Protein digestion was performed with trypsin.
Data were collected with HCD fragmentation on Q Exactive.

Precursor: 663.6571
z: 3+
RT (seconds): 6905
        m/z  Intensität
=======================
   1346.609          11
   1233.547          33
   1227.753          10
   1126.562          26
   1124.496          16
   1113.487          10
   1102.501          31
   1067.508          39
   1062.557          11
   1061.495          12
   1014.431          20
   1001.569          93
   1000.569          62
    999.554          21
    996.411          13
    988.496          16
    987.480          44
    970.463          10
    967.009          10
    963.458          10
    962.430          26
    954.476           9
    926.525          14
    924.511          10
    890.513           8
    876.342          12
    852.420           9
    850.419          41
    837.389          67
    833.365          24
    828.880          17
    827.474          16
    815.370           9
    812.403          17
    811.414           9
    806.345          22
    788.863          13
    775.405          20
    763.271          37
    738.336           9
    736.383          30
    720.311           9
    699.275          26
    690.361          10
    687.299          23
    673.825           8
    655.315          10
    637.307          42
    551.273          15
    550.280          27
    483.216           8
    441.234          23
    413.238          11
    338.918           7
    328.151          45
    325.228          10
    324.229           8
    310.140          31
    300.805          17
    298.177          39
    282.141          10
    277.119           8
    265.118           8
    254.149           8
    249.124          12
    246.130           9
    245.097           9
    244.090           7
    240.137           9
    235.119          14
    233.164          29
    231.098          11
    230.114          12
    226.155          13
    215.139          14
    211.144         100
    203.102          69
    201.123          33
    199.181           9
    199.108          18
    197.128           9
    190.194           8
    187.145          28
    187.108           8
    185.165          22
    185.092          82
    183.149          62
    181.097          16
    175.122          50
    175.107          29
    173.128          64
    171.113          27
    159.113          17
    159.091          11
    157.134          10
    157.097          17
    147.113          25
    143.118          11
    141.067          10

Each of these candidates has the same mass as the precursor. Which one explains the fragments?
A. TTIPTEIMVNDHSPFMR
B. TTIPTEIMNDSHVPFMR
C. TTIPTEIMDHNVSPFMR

TTIPTEIMDHNVSPFMR (C).

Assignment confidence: 99%
Ions assigned: 185.092 [b(2)-H2O+], 203.102 [b(2)+], 837.389 [y(14)++], 175.122 [y(1)+], 328.151 [int PTE], 987.480 [y(8)+], 637.307 [y(5)+], 850.419 [y(7)+], 298.177 [b(3)-H2O+], 1233.547 [y(10)+], 310.140 [int PTE-H2O], 1102.501 [y(9)+], 736.383 [y(6)+], 175.107 [a(2)+], 550.280 [y(4)+], 687.299 [int PTEIMD], 441.234 [int IPTE], 828.880 [y(14)-NH3++], 788.863 [y(13)++], 413.238 [b(4)+], 970.463 [y(8)-NH3+], 738.336 [y(12)++], 673.825 [y(11)++]